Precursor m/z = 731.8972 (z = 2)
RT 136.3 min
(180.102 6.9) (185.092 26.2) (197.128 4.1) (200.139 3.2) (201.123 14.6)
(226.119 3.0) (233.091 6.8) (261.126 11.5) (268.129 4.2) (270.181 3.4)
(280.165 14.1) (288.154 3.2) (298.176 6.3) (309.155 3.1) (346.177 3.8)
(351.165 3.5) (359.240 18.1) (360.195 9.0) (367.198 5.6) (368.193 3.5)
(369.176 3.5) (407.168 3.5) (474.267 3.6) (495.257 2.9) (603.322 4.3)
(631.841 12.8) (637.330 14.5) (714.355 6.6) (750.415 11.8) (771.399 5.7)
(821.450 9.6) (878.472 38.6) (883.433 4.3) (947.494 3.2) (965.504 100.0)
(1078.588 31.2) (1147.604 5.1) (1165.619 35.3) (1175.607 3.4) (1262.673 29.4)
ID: VTPSISGALYDAIR [99%]
PTMs: none
Elemental formula: C65H107N17O21
Precursor error: -2.0 ppm
Explained intensity: 80%
Cleavages seen: 10 of 13
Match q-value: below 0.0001
Species: Chlorobaculum tepidum
Interpreted peaks:
(180.102 6.9)(?) (185.092 26.2)(int PS) (197.128 4.1)(?) (200.139 3.2)(?) (201.123 14.6)(b2)
(226.119 3.0)(?) (233.091 6.8)(?) (261.126 11.5)(?) (268.129 4.2)(?) (270.181 3.4)(a3)
(280.165 14.1)(b3-H2O) (288.154 3.2)(int SIS) (298.176 6.3)(b3) (309.155 3.1)(?) (346.177 3.8)(?)
(351.165 3.5)(?) (359.240 18.1)(y3) (360.195 9.0)(?) (367.198 5.6)(b4-H2O) (368.193 3.5)(?)
(369.176 3.5)(?) (407.168 3.5)(?) (474.267 3.6)(y4) (495.257 2.9)(?) (603.322 4.3)(?)
(631.841 12.8)(y12(2+)) (637.330 14.5)(y5) (714.355 6.6)(?) (750.415 11.8)(y6) (771.399 5.7)(?)
(821.450 9.6)(y7) (878.472 38.6)(y8) (883.433 4.3)(?) (947.494 3.2)(y9-H2O) (965.504 100.0)(y9)
(1078.588 31.2)(y10) (1147.604 5.1)(y11-H2O) (1165.619 35.3)(y11) (1175.607 3.4)(?) (1262.673 29.4)(y12)

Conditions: This sample is of Chlorobaculum tepidum TLS origin. The sample: material: whole cell lysate; time: 40 hours post incubation. The protease here was trypsin. Precursor fragmentation: HCD.